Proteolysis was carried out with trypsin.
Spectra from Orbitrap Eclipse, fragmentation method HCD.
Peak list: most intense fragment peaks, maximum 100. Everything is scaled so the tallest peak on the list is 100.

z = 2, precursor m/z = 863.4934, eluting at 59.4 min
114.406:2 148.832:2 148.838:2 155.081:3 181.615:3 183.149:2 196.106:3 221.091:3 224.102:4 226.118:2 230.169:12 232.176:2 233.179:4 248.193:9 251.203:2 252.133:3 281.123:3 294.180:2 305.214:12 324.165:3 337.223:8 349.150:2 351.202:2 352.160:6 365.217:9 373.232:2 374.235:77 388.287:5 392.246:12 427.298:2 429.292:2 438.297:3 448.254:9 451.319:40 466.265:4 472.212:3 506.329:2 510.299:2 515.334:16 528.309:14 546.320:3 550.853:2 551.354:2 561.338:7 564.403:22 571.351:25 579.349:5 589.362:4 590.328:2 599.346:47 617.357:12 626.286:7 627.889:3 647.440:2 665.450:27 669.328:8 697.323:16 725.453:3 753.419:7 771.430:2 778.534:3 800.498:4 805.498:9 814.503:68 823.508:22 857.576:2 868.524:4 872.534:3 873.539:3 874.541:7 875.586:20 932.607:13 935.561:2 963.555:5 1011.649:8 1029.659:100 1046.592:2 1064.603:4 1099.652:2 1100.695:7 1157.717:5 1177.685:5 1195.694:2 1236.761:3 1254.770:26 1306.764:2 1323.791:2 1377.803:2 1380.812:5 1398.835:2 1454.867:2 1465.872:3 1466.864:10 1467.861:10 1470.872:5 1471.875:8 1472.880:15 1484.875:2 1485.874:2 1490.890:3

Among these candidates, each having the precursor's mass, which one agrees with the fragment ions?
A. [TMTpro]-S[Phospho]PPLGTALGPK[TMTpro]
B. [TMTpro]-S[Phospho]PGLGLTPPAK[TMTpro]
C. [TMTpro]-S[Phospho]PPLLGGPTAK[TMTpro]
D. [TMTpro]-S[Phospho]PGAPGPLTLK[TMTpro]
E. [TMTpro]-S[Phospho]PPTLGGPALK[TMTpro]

D
Matches (b and y ions) = 5 for A, 8 for B, 5 for C, 17 for D and 6 for E.

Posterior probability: 99%
Explained peaks: {"y1": 451.319, "y2": 564.403, "y3": 665.450, "y4": 778.534, "y5": 875.586, "y5²⁺": 438.297, "y6": 932.607, "y7": 1029.659, "y7²⁺": 515.334, "y8": 1100.695, "y8²⁺": 550.853, "y9": 1157.717, "y10": 1254.770, "y10²⁺": 627.889, "b1": 472.212, "b3": 626.286, "b4": 697.323, "y3-H2O": 647.440, "y5-H2O": 857.576, "y5-H2O²⁺": 429.292, "y7-H2O": 1011.649, "y7-H2O²⁺": 506.329, "y10-H2O": 1236.761, "b3-H3PO4": 528.309, "b4-H3PO4": 599.346, "b6-H3PO4": 753.419, "b8-H3PO4": 963.555, "b9-H3PO4": 1064.603, "b10-H3PO4": 1177.685, "a4": 669.328, "prec-H3PO4²⁺": 814.503, "int(PG)": 155.081, "int(PGA)": 226.118, "int(PGP)": 252.133, "int(PGPL)": 365.217, "int(PGPLT)": 466.265, "int(PGPLTL)": 579.349, "intact tag": 305.214, "y8²⁺+i": 551.354}